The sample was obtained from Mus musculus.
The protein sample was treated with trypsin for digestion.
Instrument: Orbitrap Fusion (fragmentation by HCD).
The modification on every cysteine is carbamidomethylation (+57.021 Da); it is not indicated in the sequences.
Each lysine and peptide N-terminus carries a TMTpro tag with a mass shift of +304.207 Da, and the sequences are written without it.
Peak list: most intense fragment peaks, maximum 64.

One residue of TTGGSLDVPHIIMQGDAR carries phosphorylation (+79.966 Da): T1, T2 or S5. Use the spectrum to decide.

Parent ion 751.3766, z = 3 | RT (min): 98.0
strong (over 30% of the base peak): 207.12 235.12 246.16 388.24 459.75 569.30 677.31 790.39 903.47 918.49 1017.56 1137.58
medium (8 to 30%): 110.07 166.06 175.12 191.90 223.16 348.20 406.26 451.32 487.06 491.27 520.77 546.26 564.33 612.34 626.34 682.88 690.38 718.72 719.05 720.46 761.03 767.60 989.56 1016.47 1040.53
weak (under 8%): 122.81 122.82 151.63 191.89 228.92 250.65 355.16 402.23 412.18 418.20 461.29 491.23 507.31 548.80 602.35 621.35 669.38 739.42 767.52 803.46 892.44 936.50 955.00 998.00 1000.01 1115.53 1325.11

Compatible with b2 at 507.31, b3 at 564.33 and b4 at 621.35: S5. Not compatible: T2. S5 fits b1 at 406.26, b2 at 507.31 and b3 at 564.33; the alternative, T1, fails to. The peptide is TTGGS(ph)LDVPHIIMQGDAR; the site is S5.

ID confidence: 99%
Assignments: y2 246.16, b7-H3PO4 918.49, y7 790.39, y8 903.47, y10 1137.58, int. PH 235.12, b8-H3PO4 1017.56, y6 677.31, y10(2+) 569.30, int. PH-CO 207.12, y9 1040.53, precursor-H3PO4(3+) isotope 719.05, y9(2+) 520.77, b10-H3PO4(2+) 626.34, b5-H3PO4 690.38, imm(H) 110.07, int. PHI 348.20, y1 175.12, b1 406.26, precursor-H3PO4(3+) 718.72, y5 546.26, b7 1016.47, b3 564.33, b11-H3PO4(2+) 682.88, b2 507.31, b8 1115.53, b6-H3PO4 803.46, b4 621.35, y4 418.20, b16-H3PO4(2+) 955.00, int. PHII 461.29, b12-H3PO4(2+) 739.42